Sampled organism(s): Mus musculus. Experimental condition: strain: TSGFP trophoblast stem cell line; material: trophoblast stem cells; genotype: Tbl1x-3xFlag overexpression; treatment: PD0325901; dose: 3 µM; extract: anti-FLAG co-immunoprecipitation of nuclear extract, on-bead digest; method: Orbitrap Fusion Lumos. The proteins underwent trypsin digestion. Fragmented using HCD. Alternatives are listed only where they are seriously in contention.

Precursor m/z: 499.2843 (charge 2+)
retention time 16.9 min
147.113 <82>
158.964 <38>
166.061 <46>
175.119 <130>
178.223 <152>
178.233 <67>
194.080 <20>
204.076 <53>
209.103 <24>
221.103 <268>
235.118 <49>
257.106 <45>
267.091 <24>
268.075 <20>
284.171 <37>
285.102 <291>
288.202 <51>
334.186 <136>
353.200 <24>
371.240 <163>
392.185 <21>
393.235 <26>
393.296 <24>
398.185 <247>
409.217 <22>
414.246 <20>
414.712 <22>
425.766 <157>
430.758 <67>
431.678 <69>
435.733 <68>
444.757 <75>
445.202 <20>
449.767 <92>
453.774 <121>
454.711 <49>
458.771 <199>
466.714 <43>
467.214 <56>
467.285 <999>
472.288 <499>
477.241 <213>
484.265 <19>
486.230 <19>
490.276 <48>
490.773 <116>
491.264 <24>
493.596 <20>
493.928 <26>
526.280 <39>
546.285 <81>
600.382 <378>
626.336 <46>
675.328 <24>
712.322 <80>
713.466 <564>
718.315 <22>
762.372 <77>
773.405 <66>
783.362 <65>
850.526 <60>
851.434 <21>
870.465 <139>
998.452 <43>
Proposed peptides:
1. M(+15.99)HLKPISR	0.99
PTMs: oxidation on M1 | Theoretical neutral mass: 996.5539 Da | Precursor error: +0.2 ppm | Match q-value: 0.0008 | From protein: Splicing factor U2AF 35 kDa subunit (U2af1, Q9D883) | Protein positions: 172-179 | Protein's organism: Mus musculus | Neutral mass: 996.554 Da | Cleavage: one end was not made by the enzyme
Peak labels: 175.12 (y1), 221.10 (b2-CH4SO), 257.11 (a2), 267.09 (b2-H2O), 285.10 (b2), 334.19 (b3-CH4SO), 398.19 (b3), 425.77 (y7²⁺), 467.29 (precursor-CH4SO²⁺), 472.29 (y4), 490.28 (precursor-H2O²⁺), 490.77 (precursor-NH3²⁺), 526.28 (b4), 600.38 (y5), 713.47 (y6), 850.53 (y7)